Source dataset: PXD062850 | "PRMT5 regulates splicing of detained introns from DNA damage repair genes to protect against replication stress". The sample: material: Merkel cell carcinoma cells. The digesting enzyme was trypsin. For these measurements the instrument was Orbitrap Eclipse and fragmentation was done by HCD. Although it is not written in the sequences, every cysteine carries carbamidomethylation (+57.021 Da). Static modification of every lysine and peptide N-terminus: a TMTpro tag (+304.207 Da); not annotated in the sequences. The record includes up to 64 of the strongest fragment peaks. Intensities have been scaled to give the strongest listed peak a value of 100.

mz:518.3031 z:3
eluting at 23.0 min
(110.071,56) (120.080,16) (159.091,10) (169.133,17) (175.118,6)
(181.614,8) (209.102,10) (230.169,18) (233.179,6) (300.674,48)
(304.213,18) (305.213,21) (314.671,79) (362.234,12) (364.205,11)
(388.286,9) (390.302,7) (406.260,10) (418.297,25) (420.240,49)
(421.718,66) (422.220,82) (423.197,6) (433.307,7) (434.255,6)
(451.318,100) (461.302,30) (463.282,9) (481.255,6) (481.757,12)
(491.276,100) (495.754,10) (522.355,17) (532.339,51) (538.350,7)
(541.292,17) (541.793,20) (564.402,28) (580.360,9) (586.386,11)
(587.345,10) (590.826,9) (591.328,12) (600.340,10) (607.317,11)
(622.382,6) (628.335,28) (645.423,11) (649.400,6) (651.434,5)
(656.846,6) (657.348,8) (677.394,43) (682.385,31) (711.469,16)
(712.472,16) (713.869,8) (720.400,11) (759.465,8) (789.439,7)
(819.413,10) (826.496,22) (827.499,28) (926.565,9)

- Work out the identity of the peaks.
  y1 +K	451.318
y2 +L	564.402
y3 +F	711.469
y4 +D	826.496
y5++ +V	463.282
b1 +D	420.240
b2 +A	491.276
b3 +H	628.335
b3++	314.671
b4++ +V	364.205
b5++ +D	421.718
y1-H2O	433.307
a3	600.340
int(AH)	209.102
int(AHVD)	423.197
immonium H	110.071
immonium F	120.080
cleaved tag	305.213

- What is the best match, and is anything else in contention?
  DAHVDFLK, probability 0.99

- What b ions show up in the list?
  b1, b2, b3, b4 and b5.

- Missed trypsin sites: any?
  There are none.